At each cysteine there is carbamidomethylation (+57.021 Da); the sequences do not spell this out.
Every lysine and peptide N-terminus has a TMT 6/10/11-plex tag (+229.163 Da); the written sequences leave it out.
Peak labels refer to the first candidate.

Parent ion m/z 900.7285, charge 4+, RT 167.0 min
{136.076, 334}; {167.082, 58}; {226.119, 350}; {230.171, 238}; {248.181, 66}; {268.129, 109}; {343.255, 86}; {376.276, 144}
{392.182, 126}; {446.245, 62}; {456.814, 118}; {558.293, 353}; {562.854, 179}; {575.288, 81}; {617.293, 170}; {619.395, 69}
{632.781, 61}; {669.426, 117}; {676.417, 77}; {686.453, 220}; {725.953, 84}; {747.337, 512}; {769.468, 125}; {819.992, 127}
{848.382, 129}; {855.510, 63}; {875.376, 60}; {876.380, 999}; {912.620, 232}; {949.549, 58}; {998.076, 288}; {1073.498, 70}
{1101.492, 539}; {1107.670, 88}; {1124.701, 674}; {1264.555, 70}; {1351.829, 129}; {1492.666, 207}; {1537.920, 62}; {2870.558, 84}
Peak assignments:
m/z 136.076: Imm-Y
m/z 226.119: int. PQ
m/z 230.171: tag ion
m/z 376.276: y1
m/z 392.182: int. YLD
m/z 446.245: b2
m/z 456.814: y6²⁺
m/z 562.854: y8²⁺
m/z 575.288: b3
m/z 617.293: int. PQYLD
m/z 619.395: y9²⁺
m/z 669.426: y4-NH3
m/z 676.417: y10²⁺
m/z 686.453: y4
m/z 725.953: y11²⁺
m/z 747.337: b5
m/z 769.468: y12²⁺
m/z 819.992: y13²⁺
m/z 848.382: a6
m/z 855.510: y14²⁺
m/z 876.380: b6
m/z 912.620: y6
m/z 949.549: y16²⁺
m/z 998.076: y17²⁺
m/z 1073.498: a8
m/z 1101.492: b8
m/z 1107.670: y8-NH3
m/z 1124.701: y8
m/z 1264.555: b9
m/z 1351.829: y10
m/z 1492.666: b11
m/z 1537.920: y12
Candidate peptides:
#1 SEEGDEPQYLDLPSTATSVNIPDLLPGRK (secure, 99%)
Mods: only the fixed ones; Monoisotopic mass: 3598.8772 Da; Precursor mass error: +2.1 ppm; Termini: one end was not made by the enzyme; Stretches of unproven order: S1-E2, G4-D5, P7-Q8, L10-D11, S14-T15, P22-D23, P26-R28

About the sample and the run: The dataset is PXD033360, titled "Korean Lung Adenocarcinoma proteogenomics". Sample: Homo sapiens. Sample details: material: lung tissue; clinical group: never-smoker lung adenocarcinoma without EGFR or ALK alteration; extract: tryptic peptides, high-pH reversed-phase fraction, global proteome; fraction: 12. The sample was digested using trypsin. Measured on Q Exactive (HCD).